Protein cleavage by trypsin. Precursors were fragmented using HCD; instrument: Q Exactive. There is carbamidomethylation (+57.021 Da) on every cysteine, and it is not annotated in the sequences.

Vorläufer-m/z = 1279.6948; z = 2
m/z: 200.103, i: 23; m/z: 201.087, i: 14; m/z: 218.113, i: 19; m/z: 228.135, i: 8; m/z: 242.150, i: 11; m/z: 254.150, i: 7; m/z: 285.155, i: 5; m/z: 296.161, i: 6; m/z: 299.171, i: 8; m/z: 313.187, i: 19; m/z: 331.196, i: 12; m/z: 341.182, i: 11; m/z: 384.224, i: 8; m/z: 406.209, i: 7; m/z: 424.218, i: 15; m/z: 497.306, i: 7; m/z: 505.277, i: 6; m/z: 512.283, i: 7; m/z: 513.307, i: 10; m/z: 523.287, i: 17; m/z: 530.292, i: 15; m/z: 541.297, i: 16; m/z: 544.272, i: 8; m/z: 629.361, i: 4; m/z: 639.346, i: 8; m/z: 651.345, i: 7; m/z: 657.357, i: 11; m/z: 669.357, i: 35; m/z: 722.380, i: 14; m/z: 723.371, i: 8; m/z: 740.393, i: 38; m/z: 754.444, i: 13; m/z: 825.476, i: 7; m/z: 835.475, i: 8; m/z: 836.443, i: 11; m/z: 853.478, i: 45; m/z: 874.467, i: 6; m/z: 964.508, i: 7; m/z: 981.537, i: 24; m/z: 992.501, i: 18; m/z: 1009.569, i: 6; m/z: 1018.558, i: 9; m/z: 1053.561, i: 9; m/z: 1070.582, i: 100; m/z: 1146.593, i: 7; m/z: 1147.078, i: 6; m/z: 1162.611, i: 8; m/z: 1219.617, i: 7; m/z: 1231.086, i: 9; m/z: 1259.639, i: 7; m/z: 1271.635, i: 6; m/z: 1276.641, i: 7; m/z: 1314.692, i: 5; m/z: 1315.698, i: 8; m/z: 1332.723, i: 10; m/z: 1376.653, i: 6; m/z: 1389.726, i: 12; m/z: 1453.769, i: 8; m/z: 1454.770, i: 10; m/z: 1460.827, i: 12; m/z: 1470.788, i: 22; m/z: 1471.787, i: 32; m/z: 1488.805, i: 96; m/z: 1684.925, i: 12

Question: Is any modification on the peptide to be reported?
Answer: No.

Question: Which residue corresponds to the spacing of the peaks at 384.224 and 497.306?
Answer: Gap of 113.082 observed, consistent with residue mass 113.084 for leucine or isoleucine (L/I).

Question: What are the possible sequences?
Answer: VLNGLKETYNSLGVPVGSTVQAIQA - high, 99%

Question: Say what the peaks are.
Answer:
y2-H2O 200.103
y2-NH3 201.087
y2 218.113
internal LN 228.135
internal IQ 242.150
internal GVP 254.150
internal LNG 285.155
internal VQA 299.171
y3-H2O 313.187
y3 331.196
internal PVGS 341.182
b4 384.224
b5 497.306
y5 530.292
internal PVGSTV 541.297
y6 629.361
b7 754.444
y9 874.467
b9 1018.558
y11-NH3 1053.561
y11 1070.582
b12-H2O 1314.692
b12-NH3 1315.698
b12 1332.723
b13 1389.726
b14-H2O 1470.788
b14-NH3 1471.787
b14 1488.805
b16 1684.925

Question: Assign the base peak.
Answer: The m/z 1070.582 peak is y11, meaning the last 11 residues (PVGSTVQAIQA), charge 1+.

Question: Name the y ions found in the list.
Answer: y2, y3, y5, y6, y9 and y11.

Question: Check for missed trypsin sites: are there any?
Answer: Missed cleavage count: 1; located after K6.

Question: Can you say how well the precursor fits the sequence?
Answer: That is an error of 0.0 ppm, since the calculated m/z is 1279.6949.